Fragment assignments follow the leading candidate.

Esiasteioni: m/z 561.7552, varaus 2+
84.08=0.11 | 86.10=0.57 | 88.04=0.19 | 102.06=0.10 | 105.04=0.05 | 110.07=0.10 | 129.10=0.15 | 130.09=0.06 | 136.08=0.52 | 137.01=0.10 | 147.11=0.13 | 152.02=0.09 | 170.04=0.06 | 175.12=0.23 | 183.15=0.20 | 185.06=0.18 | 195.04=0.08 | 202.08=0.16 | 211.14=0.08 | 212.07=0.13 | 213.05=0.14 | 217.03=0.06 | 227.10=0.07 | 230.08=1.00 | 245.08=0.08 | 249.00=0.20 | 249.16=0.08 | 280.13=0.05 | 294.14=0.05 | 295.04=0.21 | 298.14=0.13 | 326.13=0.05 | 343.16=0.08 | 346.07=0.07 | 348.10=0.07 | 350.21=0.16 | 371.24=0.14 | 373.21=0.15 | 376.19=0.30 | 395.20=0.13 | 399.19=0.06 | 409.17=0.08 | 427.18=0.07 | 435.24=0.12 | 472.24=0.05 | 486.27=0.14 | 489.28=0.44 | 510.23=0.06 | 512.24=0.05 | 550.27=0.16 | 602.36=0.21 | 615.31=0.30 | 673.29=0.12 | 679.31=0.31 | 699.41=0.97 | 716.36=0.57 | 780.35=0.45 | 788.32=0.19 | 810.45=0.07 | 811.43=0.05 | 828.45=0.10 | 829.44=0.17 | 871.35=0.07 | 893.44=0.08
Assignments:
* 175.12 = y1 +R
* 435.24 = y3 +IM[+15.9949]
* 550.27 = y4 +D
* 679.31 = y5 +E
* 780.35 = y6 +T
* 893.44 = y7 +L
* 230.08 = b2 +DN
* 343.16 = b3 +L
* 371.24 = y3-CH4SO
* 486.27 = y4-CH4SO
* 615.31 = y5-CH4SO
* 716.36 = y6-CH4SO
* 829.44 = y7-CH4SO
* 212.07 = b2-H2O
* 213.05 = b2-NH3
* 326.13 = b3-NH3
* 427.18 = b4-NH3
* 88.04 = a1
* 202.08 = a2
* 86.10 = L/I immonium
* 102.06 = E immonium
Potential peptides:
- DNLTEDIM[+15.9949]R: 0.90
Modifications: oxidation on M8
Chemical formula: C44H75N13O19S
Calculated mass: 1121.5023 Da
Error: -5.7 ppm
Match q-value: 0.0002
Protein: Vimentin (VIM, G7N1N6)
Residues: 176-184
Species: Macaca mulatta
Measured neutral mass: 1121.496 Da
Residues whose order the peaks leave open: D1-N2, I7-M8

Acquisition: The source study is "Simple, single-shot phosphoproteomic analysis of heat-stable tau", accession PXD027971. Species in the dataset: Macaca mulatta and Rattus norvegicus. Experimental condition: material: dorsolateral prefrontal cortex; time: 19.5 years of age; age group: aged, low tau phosphorylation; extract: heat-stable fraction, total lysate (unenriched). Digested with trypsin. Recorded on Q Exactive.